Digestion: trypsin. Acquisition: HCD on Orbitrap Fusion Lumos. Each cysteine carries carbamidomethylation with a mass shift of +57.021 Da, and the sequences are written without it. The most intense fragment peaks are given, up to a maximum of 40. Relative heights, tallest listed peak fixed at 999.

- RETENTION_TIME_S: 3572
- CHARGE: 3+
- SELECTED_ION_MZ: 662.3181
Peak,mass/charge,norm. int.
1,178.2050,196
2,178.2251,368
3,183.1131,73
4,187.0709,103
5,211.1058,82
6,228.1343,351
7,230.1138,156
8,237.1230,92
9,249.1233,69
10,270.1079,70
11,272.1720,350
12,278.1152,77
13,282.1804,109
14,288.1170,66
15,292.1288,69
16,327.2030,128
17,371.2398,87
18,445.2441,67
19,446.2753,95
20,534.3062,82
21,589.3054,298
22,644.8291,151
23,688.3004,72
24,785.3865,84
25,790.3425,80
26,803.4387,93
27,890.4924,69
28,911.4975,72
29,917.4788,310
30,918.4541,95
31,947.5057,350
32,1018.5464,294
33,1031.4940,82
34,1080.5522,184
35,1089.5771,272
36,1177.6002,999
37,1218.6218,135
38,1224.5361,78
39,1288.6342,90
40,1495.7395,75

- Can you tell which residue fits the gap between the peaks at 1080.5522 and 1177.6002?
  gap=97.0480; residue=proline (P); residue mass=97.0528

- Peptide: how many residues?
  Number of residues: 15.

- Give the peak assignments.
    187.0709 b2
  270.1079 b3-H2O
  288.1170 b3
  446.2753 y3
  589.3054 y8^2
  644.8291 y9-NH3^2
  785.3865 y11^2
  790.3425 b7-H2O
  803.4387 y5
  917.4788 y6
  1080.5522 y7
  1177.6002 y8
  1288.6342 y9-NH3

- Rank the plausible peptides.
  #1 ADTQTYQPYNK[+114.0429]DWIK	near certain

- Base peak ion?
  Peak at m/z 1177.6002, assigned y8: the last 8 residues (PYNKDWIK), charge 1+.

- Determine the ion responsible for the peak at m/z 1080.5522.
  The peak at m/z 1080.5522 comes from y7, that is, the last 7 residues (YNKDWIK), charge 1+.

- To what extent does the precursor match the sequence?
  Theoretical m/z 662.3182; mass error -0.1 ppm.

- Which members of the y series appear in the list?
  y3, y5, y6, y7, y8 and y11.